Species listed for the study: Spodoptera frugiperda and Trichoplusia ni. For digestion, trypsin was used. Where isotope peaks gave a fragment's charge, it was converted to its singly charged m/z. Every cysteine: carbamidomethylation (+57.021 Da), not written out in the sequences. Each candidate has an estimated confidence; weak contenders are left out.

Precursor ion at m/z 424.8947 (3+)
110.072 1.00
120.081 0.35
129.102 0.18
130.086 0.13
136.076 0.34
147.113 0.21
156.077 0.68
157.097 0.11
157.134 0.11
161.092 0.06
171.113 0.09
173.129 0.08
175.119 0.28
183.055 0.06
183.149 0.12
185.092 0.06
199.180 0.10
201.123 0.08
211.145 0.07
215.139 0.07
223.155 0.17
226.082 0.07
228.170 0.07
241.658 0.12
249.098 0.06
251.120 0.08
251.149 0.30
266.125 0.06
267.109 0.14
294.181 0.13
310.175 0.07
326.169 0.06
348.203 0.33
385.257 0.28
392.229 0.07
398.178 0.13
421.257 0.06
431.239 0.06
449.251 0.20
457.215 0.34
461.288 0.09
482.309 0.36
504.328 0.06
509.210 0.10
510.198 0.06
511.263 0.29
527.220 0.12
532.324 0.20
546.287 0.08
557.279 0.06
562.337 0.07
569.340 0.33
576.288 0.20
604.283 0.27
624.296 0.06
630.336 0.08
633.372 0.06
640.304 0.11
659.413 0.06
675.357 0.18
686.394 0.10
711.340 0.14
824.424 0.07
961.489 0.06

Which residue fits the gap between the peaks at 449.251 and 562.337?
Spacing 113.086 -> leucine or isoleucine (L/I), residue mass 113.084.

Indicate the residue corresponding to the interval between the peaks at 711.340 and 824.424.
Peak-to-peak difference 113.084; matches leucine or isoleucine (L/I), residue mass 113.084.

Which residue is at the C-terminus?
Residue: histidine (H).

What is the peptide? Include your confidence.
TPLHIAIENQH
Match confidence: 99%
Other possibilities: none in contention

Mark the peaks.
immonium H (110.072), y(1) (156.077), a(2) (171.113), y(2)-H2O (266.125), y(2)-NH3 (267.109), b(3)-H2O (294.181), internal PLH (348.203), y(3) (398.178), a(4) (421.257), b(4)-H2O (431.239), b(4) (449.251), internal PLHI (461.288), y(4)-H2O (509.210), y(4)-NH3 (510.198), y(4) (527.220), internal PLHIA (532.324), b(5) (562.337), b(6) (633.372), y(5) (640.304), y(6) (711.340), y(7) (824.424), y(8) (961.489)

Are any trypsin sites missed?
None present.